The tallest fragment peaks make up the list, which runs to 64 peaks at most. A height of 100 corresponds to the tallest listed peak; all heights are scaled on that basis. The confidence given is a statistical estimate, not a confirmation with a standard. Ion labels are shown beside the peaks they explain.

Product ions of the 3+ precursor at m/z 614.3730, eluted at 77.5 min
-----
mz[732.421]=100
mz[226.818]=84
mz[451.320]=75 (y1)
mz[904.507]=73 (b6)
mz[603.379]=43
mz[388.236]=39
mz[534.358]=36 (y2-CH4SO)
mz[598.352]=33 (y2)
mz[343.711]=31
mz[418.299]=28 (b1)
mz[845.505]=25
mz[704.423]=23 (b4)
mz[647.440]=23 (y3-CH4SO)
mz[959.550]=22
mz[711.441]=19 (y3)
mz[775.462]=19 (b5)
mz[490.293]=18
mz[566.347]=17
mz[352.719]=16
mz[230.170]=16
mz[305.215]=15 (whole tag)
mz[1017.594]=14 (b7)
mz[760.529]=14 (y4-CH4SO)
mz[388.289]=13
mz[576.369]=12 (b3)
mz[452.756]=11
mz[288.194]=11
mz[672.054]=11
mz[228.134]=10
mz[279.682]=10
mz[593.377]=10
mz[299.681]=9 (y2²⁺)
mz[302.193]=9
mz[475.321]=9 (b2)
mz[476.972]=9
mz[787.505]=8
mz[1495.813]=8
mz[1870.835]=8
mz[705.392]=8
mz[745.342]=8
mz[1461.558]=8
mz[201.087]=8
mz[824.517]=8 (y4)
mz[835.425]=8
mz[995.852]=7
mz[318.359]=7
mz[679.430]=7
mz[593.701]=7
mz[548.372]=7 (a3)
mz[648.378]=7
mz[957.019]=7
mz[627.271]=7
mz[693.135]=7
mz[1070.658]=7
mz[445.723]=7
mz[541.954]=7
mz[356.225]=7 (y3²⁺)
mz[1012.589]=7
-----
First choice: (tmtpro)-IGTQAELLIM(ox)K(tmtpro)
Conf.: almost certain, 99%
Next best: none
Modifications: a TMTpro tag on the N-terminus, oxidation on M10 and a TMTpro tag on K11 | Calculated monoisotopic mass: 1840.0989 Da | Cleavages seen: 10 of 10 | From protein: Cation efflux system protein, AcrB/AcrD/AcrF family protein (Bd2226, Q6ML00) | Observed mass: 1840.097 Da | Order taken from the database: none

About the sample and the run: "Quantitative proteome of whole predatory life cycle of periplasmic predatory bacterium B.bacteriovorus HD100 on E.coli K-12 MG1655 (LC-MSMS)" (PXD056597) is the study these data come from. Sample source (organism): Bdellovibrio bacteriovorus HD100. Sample details: strain: HD100 and K-12 MG1655; material: cell pellet; genotype: wild type; medium: Ca/HEPES buffer. Digestion enzyme: trypsin. Measurements were performed with Orbitrap Fusion Lumos as the instrument.